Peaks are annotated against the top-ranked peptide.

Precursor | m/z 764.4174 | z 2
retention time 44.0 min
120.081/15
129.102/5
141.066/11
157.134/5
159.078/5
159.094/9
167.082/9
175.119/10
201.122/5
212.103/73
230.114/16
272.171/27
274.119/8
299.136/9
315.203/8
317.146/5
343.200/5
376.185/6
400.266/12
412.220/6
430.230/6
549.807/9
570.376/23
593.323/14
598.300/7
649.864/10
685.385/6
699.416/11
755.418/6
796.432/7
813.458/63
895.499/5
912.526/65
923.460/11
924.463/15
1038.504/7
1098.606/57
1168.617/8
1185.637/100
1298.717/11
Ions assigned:
- 175.119: y1 +R
- 272.171: y2 +P
- 400.266: y3 +K
- 570.376: y5 +GL
- 699.416: y6 +E
- 813.458: y7 +N
- 912.526: y8 +V
- 1098.606: y9 +W
- 549.807: y9 2+
- 1185.637: y10 +S
- 593.323: y10 2+
- 1298.717: y11 +L
- 649.864: y11 2+
- 685.385: y12 2+ +A
- 159.078: b2 +GT
- 230.114: b3 +A
- 343.200: b4 +L
- 430.230: b5 +S
- 796.432: y7-NH3
- 895.499: y8-NH3
- 1168.617: y10-NH3
- 141.066: b2-H2O
- 212.103: b3-H2O
- 412.220: b5-H2O
- 598.300: b6-H2O
- 315.203: a4
- 755.418: parent-H2O 2+
- 201.122: int LS
- 274.119: int SW
- 159.094: Imm-W
Suggested sequence: GTALSWVNEGLKPR, 99%
Chemical formula: C68H110N20O20
Error: -0.2 ppm
Backbone bonds with an ion: 11 of 13
Observed mass: 1526.820 Da

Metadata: Recorded for this sample: organism: Metallosphaera javensis; material: whole cells; treatment: none (host monoculture). Enzyme used for proteolysis: trypsin. MS/MS on Orbitrap Exploris 480, fragmentation by HCD.